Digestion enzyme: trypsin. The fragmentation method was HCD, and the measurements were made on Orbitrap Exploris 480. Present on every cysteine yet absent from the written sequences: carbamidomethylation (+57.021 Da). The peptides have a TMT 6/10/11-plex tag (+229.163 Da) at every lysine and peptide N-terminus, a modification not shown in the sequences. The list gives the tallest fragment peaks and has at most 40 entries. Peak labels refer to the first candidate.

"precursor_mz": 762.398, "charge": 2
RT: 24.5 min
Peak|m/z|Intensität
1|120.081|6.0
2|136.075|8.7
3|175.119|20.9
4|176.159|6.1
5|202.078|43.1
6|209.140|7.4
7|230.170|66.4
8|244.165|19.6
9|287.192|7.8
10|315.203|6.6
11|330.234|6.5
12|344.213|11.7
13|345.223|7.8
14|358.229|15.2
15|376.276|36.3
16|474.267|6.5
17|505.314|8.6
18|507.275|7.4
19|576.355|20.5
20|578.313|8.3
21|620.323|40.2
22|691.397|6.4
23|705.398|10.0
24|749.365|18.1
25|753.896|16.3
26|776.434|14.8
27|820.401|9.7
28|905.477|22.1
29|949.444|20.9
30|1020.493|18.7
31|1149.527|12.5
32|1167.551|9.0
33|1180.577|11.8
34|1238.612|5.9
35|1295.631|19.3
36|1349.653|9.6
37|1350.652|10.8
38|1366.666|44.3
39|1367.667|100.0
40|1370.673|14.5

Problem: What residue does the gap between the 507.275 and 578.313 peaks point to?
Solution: It works out to 71.038, which fits alanine (A) (residue mass 71.037).

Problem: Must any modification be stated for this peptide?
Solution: The answer is no.

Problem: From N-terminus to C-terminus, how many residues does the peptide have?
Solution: Residue count: 11.

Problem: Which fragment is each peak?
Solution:
136.075 → immonium Y
175.119 → y1
230.170 → whole tag
344.213 → b1
345.223 → y3
474.267 → y4
507.275 → b2
578.313 → b3
691.397 → b4
1180.577 → y10

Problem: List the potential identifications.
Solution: NYALTEEEVAR
Confidence: 99%

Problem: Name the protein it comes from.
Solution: Phenylacetate-CoA oxygenase (EG352_17945, A0AAD0YXW2, Chryseobacterium indologenes), residues 330 to 340 (other genes whose proteins hold it: 4).

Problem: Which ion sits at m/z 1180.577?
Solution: The signal at m/z 1180.577 corresponds to y10, namely the last 10 residues (YALTEEEVAR), charge 1+.

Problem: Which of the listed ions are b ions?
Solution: b1, b2, b3 and b4.